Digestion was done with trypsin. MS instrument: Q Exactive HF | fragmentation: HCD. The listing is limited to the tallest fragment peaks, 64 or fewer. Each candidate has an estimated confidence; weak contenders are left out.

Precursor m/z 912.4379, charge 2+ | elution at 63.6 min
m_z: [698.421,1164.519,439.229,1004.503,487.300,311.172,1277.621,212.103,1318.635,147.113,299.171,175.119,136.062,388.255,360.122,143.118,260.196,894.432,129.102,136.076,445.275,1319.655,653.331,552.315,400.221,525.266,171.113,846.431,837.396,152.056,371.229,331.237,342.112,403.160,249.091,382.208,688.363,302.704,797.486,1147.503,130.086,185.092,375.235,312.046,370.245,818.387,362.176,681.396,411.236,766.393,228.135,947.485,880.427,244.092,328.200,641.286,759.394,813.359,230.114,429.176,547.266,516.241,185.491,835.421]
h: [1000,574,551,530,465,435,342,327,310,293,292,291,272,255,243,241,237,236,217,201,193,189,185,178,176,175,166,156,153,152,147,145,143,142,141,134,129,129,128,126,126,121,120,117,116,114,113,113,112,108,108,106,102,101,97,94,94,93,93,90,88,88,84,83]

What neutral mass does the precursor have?
It comes to 1822.861 Da, via (m/z − 1.00728) × 2.

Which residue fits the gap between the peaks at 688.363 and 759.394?
The distance between the peaks is 71.031, which fits the residue mass of alanine (A), 71.037.

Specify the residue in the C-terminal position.
Lysine (K)

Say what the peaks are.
{"147.113": "y1", "260.196": "y2", "331.237": "y3", "445.275": "y4", "688.363": "y6", "759.394": "y7", "846.431": "y8", "947.485": "y9", "1004.503": "y10", "1164.519": "y11", "1277.621": "y12", "171.113": "b2", "299.171": "b3", "400.221": "b4", "129.102": "y1-H2O", "130.086": "y1-NH3", "1147.503": "y11-NH3", "818.387": "y15-H2O++", "382.208": "b4-H2O", "143.118": "a2", "362.176": "internal TM[Oxidation]L"}

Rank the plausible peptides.
1. AVQTM[Oxidation]LC[Carbamidomethyl]GTSANENAIK (99%)

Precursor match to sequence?
The error is +3.2 ppm relative to the theoretical m/z of 912.4349.